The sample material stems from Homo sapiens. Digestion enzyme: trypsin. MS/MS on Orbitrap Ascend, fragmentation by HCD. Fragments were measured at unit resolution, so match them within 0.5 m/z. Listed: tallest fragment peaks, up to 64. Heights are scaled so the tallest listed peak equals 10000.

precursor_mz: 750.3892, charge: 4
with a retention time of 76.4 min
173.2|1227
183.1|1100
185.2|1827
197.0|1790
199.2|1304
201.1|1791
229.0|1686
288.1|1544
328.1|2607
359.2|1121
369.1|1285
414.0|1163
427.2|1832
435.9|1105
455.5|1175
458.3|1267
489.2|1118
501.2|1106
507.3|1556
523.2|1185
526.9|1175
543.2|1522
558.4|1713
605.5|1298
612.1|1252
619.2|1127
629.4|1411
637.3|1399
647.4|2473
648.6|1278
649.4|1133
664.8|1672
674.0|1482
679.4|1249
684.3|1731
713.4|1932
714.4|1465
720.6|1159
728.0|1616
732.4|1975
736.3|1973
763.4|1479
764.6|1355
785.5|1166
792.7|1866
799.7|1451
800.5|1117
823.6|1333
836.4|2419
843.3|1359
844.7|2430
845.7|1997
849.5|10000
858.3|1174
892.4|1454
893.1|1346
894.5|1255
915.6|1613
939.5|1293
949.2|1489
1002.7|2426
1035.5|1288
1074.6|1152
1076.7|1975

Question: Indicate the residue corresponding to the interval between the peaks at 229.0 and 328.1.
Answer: The gap equals 99.1 and corresponds to valine (V), which has a residue mass of 99.1.

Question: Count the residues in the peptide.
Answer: The peptide has 27 residues.

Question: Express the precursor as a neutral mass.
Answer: In daltons, 2997.528, from (m/z − 1.00728) × 4.

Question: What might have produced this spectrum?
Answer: DLVVLLFETALLSSGFSLEDPQTHSNR(+10)
Est. probability: 0.99

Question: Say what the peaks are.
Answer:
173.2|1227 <?>
183.1|1100 <?>
185.2|1827 <y(1)>
197.0|1790 <?>
199.2|1304 <?>
201.1|1791 <a(2)>
229.0|1686 <b(2)>
288.1|1544 <?>
328.1|2607 <b(3)>
359.2|1121 <?>
369.1|1285 <y(3)-NH3>
414.0|1163 <?>
427.2|1832 <b(4)>
435.9|1105 <?>
455.5|1175 <?>
458.3|1267 <?>
489.2|1118 <?>
501.2|1106 <?>
507.3|1556 <?>
523.2|1185 <y(4)>
526.9|1175 <?>
543.2|1522 <?>
558.4|1713 <?>
605.5|1298 <?>
612.1|1252 <?>
619.2|1127 <?>
629.4|1411 <?>
637.3|1399 <?>
647.4|2473 <?>
648.6|1278 <?>
649.4|1133 <?>
664.8|1672 <?>
674.0|1482 <?>
679.4|1249 <?>
684.3|1731 <?>
713.4|1932 <?>
714.4|1465 <?>
720.6|1159 <?>
728.0|1616 <?>
732.4|1975 <?>
736.3|1973 <?>
763.4|1479 <?>
764.6|1355 <?>
785.5|1166 <?>
792.7|1866 <?>
799.7|1451 <?>
800.5|1117 <?>
823.6|1333 <?>
836.4|2419 <y(15)^2>
843.3|1359 <?>
844.7|2430 <?>
845.7|1997 <?>
849.5|10000 <y(7)>
858.3|1174 <?>
892.4|1454 <?>
893.1|1346 <?>
894.5|1255 <?>
915.6|1613 <?>
939.5|1293 <?>
949.2|1489 <?>
1002.7|2426 <?>
1035.5|1288 <y(19)^2>
1074.6|1152 <?>
1076.7|1975 <?>

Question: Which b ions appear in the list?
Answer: b2, b3 and b4.

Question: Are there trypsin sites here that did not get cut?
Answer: Missed sites: 0.

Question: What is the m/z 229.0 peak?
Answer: m/z 229.0 is assigned as b(2), that is, the first 2 residues (DL), charge 1+.